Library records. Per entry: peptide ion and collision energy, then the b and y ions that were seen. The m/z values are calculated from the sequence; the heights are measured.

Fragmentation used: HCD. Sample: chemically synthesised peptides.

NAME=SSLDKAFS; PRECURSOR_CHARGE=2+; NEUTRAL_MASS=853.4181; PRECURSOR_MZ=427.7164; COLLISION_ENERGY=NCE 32
           m/z  интенсивность      отнесение
       106.050             69             y1
       175.071             83             b2
       253.118             17             y2
       288.155              3             b3
       324.155              2             y3
       340.684              7           y6²⁺
       403.182              9             b4
       452.250             36             y4
       531.277              8             b5
       567.277            100             y5
       602.314             40             b6
       680.361             45             y6
       749.383             11             b7
       767.393             10             y7

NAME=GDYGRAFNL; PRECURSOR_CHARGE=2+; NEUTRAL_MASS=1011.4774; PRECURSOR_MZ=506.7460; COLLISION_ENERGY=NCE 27
           m/z  интенсивность      отнесение
       132.102             46             y1
       173.056             28             b2
       246.145             34             y2
       336.119              4             b3
       384.177              3           b7²⁺
       393.140              1             b4
       393.213              1             y3
       420.722             24           y7²⁺
       441.199              9           b8²⁺
       549.242             15             b5
       620.279             16             b6
       677.373            100             y6
       767.347             81             b7
       840.436             82             y7
       881.390             88             b8

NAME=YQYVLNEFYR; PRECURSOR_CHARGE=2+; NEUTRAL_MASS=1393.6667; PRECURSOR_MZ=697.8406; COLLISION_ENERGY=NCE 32
           m/z  интенсивность      отнесение
       175.119             11             y1
       292.129            100             b2
       338.182              5             y2
       455.193             22             b3
       485.251             12             y3
       554.261              2             b4
       614.293              7             y4
       728.336             26             y5
       841.420             51             y6
       940.489             36             y7
      1103.552             88             y8
      1231.611              2             y9